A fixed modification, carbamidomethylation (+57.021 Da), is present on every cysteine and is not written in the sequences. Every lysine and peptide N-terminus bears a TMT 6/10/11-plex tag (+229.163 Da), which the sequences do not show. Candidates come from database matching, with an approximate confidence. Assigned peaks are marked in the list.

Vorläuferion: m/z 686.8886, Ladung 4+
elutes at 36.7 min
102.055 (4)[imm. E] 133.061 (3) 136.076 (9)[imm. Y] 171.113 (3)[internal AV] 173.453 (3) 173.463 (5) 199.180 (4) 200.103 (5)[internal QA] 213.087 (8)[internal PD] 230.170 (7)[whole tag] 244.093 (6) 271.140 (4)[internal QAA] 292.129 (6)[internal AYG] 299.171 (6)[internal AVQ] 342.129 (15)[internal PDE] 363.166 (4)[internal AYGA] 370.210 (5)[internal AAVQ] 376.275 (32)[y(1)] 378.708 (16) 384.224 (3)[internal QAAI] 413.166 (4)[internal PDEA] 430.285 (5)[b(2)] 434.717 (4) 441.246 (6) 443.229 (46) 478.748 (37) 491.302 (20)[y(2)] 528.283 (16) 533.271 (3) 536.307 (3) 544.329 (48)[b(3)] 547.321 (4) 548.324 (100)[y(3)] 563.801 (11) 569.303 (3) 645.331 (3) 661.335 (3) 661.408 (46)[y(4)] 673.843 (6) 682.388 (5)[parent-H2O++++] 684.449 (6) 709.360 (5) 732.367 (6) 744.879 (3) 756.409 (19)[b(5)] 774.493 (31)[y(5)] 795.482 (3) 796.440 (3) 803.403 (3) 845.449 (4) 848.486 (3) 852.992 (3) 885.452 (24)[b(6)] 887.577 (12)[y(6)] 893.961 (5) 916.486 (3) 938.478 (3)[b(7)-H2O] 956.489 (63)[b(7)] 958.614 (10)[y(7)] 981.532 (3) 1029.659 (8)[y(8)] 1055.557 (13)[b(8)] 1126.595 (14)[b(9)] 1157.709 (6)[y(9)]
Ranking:
1. SINPDEAVAYGAAVQAAILIGDK, very high
PTMs: only the fixed ones
Theoretical neutral mass: 2743.5162 Da
Bond coverage: 16 of 22
Species: Homo sapiens
Measured neutral mass: 2743.525 Da
Residues the ladder does not order: S1-I2, P4-D5, Y10-V14

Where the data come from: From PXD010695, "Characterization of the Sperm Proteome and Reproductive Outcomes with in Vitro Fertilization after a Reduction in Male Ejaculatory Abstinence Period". The sample comes from Homo sapiens. Sample conditions: material: sperm from semen; clinical group: normal. Digestion of the proteins employed trypsin. The fragmentation method was HCD, and the measurements were made on Orbitrap Fusion.